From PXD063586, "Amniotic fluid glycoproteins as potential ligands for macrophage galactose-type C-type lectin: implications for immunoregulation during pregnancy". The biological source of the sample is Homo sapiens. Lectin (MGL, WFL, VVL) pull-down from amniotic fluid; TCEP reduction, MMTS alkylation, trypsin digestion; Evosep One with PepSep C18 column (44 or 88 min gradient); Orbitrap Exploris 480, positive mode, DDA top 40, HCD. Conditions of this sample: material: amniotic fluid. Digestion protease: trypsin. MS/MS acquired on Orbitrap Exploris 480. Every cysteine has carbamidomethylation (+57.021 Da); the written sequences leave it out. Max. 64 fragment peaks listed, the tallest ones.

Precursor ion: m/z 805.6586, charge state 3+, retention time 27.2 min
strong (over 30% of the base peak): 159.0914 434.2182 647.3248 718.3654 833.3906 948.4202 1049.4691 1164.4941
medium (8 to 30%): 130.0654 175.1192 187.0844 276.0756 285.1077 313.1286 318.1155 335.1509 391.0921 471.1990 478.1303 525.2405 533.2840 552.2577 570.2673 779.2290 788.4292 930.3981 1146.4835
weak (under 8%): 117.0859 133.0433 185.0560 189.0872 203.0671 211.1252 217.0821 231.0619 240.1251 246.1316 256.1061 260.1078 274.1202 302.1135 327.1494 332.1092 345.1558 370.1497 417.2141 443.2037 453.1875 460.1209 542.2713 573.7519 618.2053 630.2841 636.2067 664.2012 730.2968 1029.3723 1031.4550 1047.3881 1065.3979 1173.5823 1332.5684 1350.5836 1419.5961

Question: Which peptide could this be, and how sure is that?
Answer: GSWGTVCDDSWDTS[Formyl]DANVVCR
Match confidence: highly likely
Alternative assignments: nothing close

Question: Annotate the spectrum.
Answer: 159.09 (immonium W), 948.42 (y8), 718.37 (y6), 1049.47 (y9), 434.22 (y3), 1164.49 (y10), 647.32 (y5), 833.39 (y7), 1146.48 (y10-18), 533.28 (y4), 335.15 (y2), 570.27 (b6-18), 391.09 (internal CDD), 175.12 (y1), 471.20 (b5-18), 930.40 (y8-18), 313.13 (b3-18), 525.24 (y9^2), 217.08 (internal DT), 133.04 (immonium C(cam)), 1350.58 (y11), 231.06 (internal DD), 1031.46 (y9-18), 274.12 (internal SW), 1047.39 (b10-18), 1332.57 (y11-18), 189.09 (internal DT-28), 332.11 (internal DTS[Formyl]), 730.30 (b7-18), 260.11 (internal VC), 302.11 (internal WD), 1419.60 (y12-18), 370.15 (b4-18), 573.75 (y10-18^2), 203.07 (internal DS), 185.06 (internal DS-18), 256.11 (internal SW-18), 345.16 (internal WGT), 1065.40 (b10)